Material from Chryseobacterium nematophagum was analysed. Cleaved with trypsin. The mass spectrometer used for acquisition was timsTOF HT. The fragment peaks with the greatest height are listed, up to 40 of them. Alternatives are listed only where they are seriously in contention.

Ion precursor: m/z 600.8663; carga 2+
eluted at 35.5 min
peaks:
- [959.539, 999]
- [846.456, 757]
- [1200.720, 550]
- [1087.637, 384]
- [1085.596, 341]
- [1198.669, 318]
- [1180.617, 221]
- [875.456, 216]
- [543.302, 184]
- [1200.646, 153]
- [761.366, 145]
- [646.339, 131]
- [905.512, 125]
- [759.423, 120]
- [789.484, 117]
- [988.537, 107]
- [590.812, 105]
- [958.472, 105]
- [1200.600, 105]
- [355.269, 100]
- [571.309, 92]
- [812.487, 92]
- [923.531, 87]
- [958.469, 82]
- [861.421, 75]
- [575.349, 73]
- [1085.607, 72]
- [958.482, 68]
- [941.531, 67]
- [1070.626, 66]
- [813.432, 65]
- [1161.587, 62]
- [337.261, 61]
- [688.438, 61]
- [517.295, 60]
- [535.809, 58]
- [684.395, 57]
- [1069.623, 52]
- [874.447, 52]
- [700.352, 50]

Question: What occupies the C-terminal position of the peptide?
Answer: It is lysine (K).

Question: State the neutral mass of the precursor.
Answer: Neutral mass: 1199.718 Da; formula: (m/z − 1.00728) × 2.

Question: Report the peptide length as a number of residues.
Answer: 10 residues.

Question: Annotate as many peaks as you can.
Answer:
y4 517.295
y5 646.339
y6 759.423
y7 846.456
y8 959.539
y9 1087.637
b3 355.269
b7 812.487
y8-H2O 941.531
y9-H2O 1069.623
y9-NH3++ 535.809
b3-H2O 337.261
parent 1200.720
y9-H2O 13C 1070.626

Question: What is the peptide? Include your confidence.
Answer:
1) LKLSLEQIEK - almost certain, 99%

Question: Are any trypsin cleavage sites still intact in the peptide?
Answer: 1 (after K2).

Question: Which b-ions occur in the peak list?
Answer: b3 and b7.

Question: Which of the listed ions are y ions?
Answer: y4, y5, y6, y7, y8 and y9.

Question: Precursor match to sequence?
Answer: The calculated value is m/z 600.8635, and the resulting error is +4.6 ppm.